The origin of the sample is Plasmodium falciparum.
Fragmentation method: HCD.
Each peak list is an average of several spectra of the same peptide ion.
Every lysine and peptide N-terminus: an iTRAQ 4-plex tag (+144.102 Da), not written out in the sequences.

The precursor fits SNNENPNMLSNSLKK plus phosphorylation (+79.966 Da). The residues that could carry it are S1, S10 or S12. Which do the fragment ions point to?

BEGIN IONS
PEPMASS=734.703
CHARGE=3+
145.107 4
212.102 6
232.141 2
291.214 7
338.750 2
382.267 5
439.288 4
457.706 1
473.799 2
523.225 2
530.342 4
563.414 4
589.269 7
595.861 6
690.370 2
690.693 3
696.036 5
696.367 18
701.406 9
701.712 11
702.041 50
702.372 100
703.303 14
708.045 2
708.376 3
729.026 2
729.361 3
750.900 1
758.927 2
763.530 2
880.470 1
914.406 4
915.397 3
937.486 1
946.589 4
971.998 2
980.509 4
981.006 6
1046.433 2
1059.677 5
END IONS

With the modification at S10, the peptide reads SNNENPNMLS(+79.97)NSLKK. The ions y4++ at 382.267, y5++ at 439.288 and y4 at 763.530 fit S10 and not S12. The modification must be on S10, not on S1, to fit b4 at 589.269, b5 at 703.303 and b7 at 914.406.

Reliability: 99%
Fragment ions: 702.372 (p-H3PO4+++ isotope) | 702.041 (p-H3PO4+++) | 703.303 (b5) | 701.406 (y10-H3PO4++) | 589.269 (b4) | 291.214 (y1) | 212.102 (int(NP)) | 595.861 (y8-H3PO4++) | 382.267 (y4++) | 1059.677 (y7-H3PO4) | 530.342 (y7-H3PO4++) | 914.406 (b7) | 563.414 (y2) | 439.288 (y5++) | 946.589 (y6-H3PO4) | 145.107 (intact tag) | 915.397 (b7 isotope) | 729.361 (p-NH3+++ isotope) | 763.530 (y4) | 473.799 (y6-H3PO4++) | 232.141 (b1) | 338.750 (y3++) | 729.026 (p-NH3+++)